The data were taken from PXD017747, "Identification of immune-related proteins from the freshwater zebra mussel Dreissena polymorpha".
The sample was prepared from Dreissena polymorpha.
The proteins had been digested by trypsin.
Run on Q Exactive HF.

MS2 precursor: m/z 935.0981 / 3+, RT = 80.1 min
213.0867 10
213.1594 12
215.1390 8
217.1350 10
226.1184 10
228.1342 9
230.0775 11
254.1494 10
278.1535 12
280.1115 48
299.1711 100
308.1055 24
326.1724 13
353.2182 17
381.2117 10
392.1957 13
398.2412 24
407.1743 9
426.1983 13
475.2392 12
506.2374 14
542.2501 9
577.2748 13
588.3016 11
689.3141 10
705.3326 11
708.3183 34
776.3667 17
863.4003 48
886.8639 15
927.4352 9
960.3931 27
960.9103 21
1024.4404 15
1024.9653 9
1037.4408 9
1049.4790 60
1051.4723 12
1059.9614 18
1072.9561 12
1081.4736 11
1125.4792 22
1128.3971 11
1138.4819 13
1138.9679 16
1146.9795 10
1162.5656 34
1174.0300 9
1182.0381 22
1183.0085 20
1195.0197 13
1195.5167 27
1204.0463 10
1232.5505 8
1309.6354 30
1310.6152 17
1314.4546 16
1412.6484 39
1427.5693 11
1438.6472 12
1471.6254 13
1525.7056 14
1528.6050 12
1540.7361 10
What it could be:
  ANLVLMAK[Carbamyl]FGEDAERYEDMANNMK, probability 0.65
Fragment assignments:
278.1535 → y2
392.1957 → y3
506.2374 → y4
577.2748 → y5
708.3183 → y6
1471.6254 → y12
886.8639 → y15^2+
960.3931 → y16^2+
1081.4736 → y18^2+
1146.9795 → y19^2+
299.1711 → b3
398.2412 → b4
1037.4408 → y17-17^2+
1072.9561 → y18-17^2+
1138.4819 → y19-17^2+
1195.0197 → y20-17^2+
381.2117 → b4-17
1195.5167 → y20-17^2+ isotope